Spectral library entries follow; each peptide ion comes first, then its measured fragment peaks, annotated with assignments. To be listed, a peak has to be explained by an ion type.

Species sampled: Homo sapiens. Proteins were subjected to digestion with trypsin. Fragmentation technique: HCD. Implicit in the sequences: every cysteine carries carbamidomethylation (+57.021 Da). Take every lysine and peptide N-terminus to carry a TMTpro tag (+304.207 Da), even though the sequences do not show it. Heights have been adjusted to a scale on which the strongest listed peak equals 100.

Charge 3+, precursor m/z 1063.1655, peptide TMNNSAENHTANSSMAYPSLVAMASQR
BEGIN PEAKS
110.071[56] "Imm-H"
175.118[14] "y1"
239.113[5] "int. HT"
252.108[5] "int. NH"
390.208[6] "y3"
406.263[8] "b1"
461.245[8] "y4"
537.303[6] "b2"
592.285[7] "y5"
643.792[5] "b9-NH3++"
651.346[8] "b3"
652.302[20] "b9++"
663.322[17] "y6"
693.821[14] "b10-H2O++"
702.828[22] "b10++"
729.342[10] "b11-H2O++"
738.345[9] "b11++"
762.390[10] "y7"
765.389[9] "b4"
786.360[5] "b12-H2O++"
786.857[7] "b12-NH3++"
795.367[11] "b12++"
829.877[7] "b13-H2O++"
838.883[6] "b13++"
852.420[11] "b5"
873.393[13] "b14-H2O++"
875.470[5] "y8"
882.399[5] "b14++"
923.457[14] "b6"
938.912[9] "b15-H2O++"
947.916[5] "b15++"
962.505[9] "y9"
974.929[8] "b16-NH3++"
983.436[13] "b16++"
1041.547[4] "y10-H2O"
1042.549[6] "y10-H2O M+1"
1052.499[27] "b7"
1059.557[100] "y10"
1064.964[4] "b17++"
1166.542[34] "b8"
1222.621[31] "y11"
1293.657[25] "y12"
1303.609[5] "b9"
1424.699[13] "y13"
1511.730[15] "y14"
1598.760[16] "y15"
1712.802[15] "y16"
1783.839[17] "y17"
1884.887[11] "y18"
END PEAKS
Match confidence: 99%

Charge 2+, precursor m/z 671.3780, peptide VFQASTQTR
BEGIN PEAKS
112.087[17] "Imm-R-NH3"
120.081[14] "Imm-F"
158.092[27] "y1-NH3"
175.119[100] "y1"
259.140[20] "y2-NH3"
276.166[13] "y2"
305.215[39] "intact tag"
347.170[12] "int. FQA"
376.289[36] "a1"
404.284[70] "b1"
505.270[10] "y4"
551.352[27] "b2"
592.304[18] "y5"
662.369[13] "precursor-H2O++"
663.346[22] "y6"
679.410[38] "b3"
750.449[24] "b4"
791.397[25] "y7"
819.464[10] "b5-H2O"
837.481[20] "b5"
920.513[12] "b6-H2O"
938.463[67] "y8"
END PEAKS
Match confidence: 99%

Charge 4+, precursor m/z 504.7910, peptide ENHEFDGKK
BEGIN PEAKS
110.071[8] "Imm-H"
305.216[6] "intact tag"
343.185[1] "b3++"
406.263[9] "a1"
434.258[100] "b1"
451.322[2] "y1"
548.297[4] "b2"
601.872[1] "y5++"
END PEAKS
Match confidence: 98%

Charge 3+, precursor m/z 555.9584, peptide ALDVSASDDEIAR
BEGIN PEAKS
112.087[1] "Imm-R-NH3"
158.092[2] "y1-NH3"
159.076[7] "int. SA"
169.097[3] "int. VS-H2O"
175.071[2] "int. SD-CO"
175.119[14] "y1"
187.107[5] "int. VS"
203.066[3] "int. SD"
229.117[2] "int. LD"
229.129[3] "y2-NH3"
231.060[2] "int. DD"
245.076[4] "int. DE"
246.155[7] "y2"
305.214[2] "intact tag"
318.092[4] "int. SDD"
342.213[1] "y3-NH3"
348.258[3] "a1"
358.159[1] "int. DEI"
359.240[9] "y3"
360.103[3] "int. DDE"
376.252[20] "b1"
447.134[4] "int. SDDE"
461.343[1] "a2"
470.271[2] "y4-H2O"
488.281[17] "y4"
489.336[17] "b2"
603.307[21] "y5"
604.363[100] "b3"
675.436[2] "a4"
703.431[15] "b4"
718.334[15] "y6"
772.452[16] "b5-H2O"
787.355[3] "y7-H2O"
790.463[5] "b5"
805.366[37] "y7"
858.392[3] "y8-H2O"
876.403[16] "y8"
945.425[4] "y9-H2O"
963.434[18] "y9"
END PEAKS
Match confidence: 99%